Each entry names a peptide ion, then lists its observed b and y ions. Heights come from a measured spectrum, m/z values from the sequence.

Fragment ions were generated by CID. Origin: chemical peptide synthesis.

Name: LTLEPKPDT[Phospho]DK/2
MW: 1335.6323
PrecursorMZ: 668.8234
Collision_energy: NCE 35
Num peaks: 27
215.1390 14 b2
262.1397 33 y2
328.2231 9 b3
341.7103 91 b6²⁺
390.2367 1 b7²⁺
392.1678 3 y6²⁺
440.6942 16 y7²⁺
443.1537 11 y3
447.7502 17 b8²⁺
457.2657 47 b4
505.2155 4 y8²⁺
538.2572 7 b9²⁺
554.3184 22 b5
558.1807 6 y4
561.7576 50 y9²⁺
595.7707 4 b10²⁺
612.2814 28 y10²⁺
655.2335 23 y5
682.4134 5 b6
779.4662 2 b7
783.3284 34 y6
880.3812 100 y7
894.4931 31 b8
1009.4238 3 y8
1075.5071 2 b9
1122.5078 6 y9
1190.5341 12 b10

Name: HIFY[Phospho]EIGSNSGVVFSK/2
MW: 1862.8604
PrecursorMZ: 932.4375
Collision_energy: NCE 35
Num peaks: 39
381.2133 19 y3
398.2187 3 b3
480.2816 27 y4
491.2536 2 y10²⁺
514.2179 1 b8²⁺
547.7957 4 y11²⁺
571.2393 2 b9²⁺
579.3501 12 y5
612.3170 6 y12²⁺
614.7554 8 b10²⁺
636.3715 15 y6
641.2484 11 b4
643.2661 4 b11²⁺
692.8003 10 b12²⁺
723.4036 11 y7
733.8318 3 y13²⁺
742.3345 8 b13²⁺
770.2909 25 b5
807.3660 11 y14²⁺
837.4465 15 y8
859.3847 14 b15²⁺
863.9080 10 y15²⁺
883.3750 100 b6
924.4785 55 y9
940.3964 10 b7
981.5000 69 y10
1027.4285 11 b8
1094.5841 34 y11
1141.4714 11 b9
1223.6266 26 y12
1228.5034 10 b10
1285.5249 6 b11
1384.5933 46 b12
1466.6562 26 y13
1483.6617 36 b13
1613.7247 87 y14
1630.7301 12 b14
1717.7622 6 b15
1726.8088 5 y15

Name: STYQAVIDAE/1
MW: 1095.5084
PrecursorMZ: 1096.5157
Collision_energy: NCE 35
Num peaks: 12
447.2086 3 y4
480.2089 7 b4
546.2770 4 y5
551.2460 5 b5
617.3141 7 y6
650.3144 43 b6
745.3727 27 y7
763.3985 52 b7
878.4254 31 b8
908.4360 7 y8
949.4625 100 b9
1009.4836 4 y9

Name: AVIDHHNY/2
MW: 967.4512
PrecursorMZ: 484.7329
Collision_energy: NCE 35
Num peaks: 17
171.1128 13 b2
182.0812 8 y1
284.1969 4 b3
285.6246 2 y4²⁺
296.1241 13 y2
337.1745 1 b6²⁺
343.1381 2 y5²⁺
394.1959 61 b7²⁺
399.6801 100 y6²⁺
433.1830 10 y3
449.2143 15 y7²⁺
536.2827 4 b5
570.2419 21 y4
673.3416 24 b6
685.2689 35 y5
787.3846 5 b7
798.3529 49 y6

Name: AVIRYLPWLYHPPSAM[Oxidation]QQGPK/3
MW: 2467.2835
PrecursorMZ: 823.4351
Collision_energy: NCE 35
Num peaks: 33
284.1969 2 b3
301.1870 2 y3
480.2344 5 y9²⁺
500.2924 5 b8²⁺
528.7607 56 y10²⁺
556.8344 10 b9²⁺
557.3042 5 y5
597.2902 12 y11²⁺
638.3661 7 b10²⁺
678.8219 5 y12²⁺
704.3396 2 y6
706.8955 61 b11²⁺
716.4454 15 b6
735.3639 7 y13²⁺
755.4219 15 b12²⁺
775.3767 5 y7
803.9483 10 b13²⁺
813.4981 12 b7
847.4643 5 b14²⁺
862.4088 7 y8
876.9299 5 y15²⁺
882.9828 5 b15²⁺
956.5005 2 b16²⁺
959.4615 22 y9
999.5775 15 b8
1020.5298 5 b17²⁺
1056.5143 100 y10
1084.5591 12 b18²⁺
1112.6615 29 b9
1193.5731 5 y11
1275.7249 68 b10
1356.6365 2 y12
1412.7838 39 b11